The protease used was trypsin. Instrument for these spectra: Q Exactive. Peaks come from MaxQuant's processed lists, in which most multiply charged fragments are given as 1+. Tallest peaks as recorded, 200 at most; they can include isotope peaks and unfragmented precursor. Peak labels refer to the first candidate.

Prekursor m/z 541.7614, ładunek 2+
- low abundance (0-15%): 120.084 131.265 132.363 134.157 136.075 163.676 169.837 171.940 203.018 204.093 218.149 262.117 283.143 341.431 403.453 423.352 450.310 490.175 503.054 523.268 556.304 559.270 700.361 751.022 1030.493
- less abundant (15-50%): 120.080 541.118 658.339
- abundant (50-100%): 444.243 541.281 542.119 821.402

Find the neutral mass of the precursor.
1081.508 Da, from (m/z − 1.00728) × 2.

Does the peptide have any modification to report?
Negative.

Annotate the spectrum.
y2 (218.149), y4 (444.243), y5 (559.270), y6 (658.339), y7 (821.402), b3 (262.117), immonium F (120.080), immonium Y (136.075)

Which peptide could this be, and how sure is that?
1) GGFYVDPEAK [confident]

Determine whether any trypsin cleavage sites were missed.
It has none.

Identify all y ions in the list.
y2, y4, y5, y6 and y7.

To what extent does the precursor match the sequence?
m/z calculated: 541.7613. Resulting error: +0.2 ppm.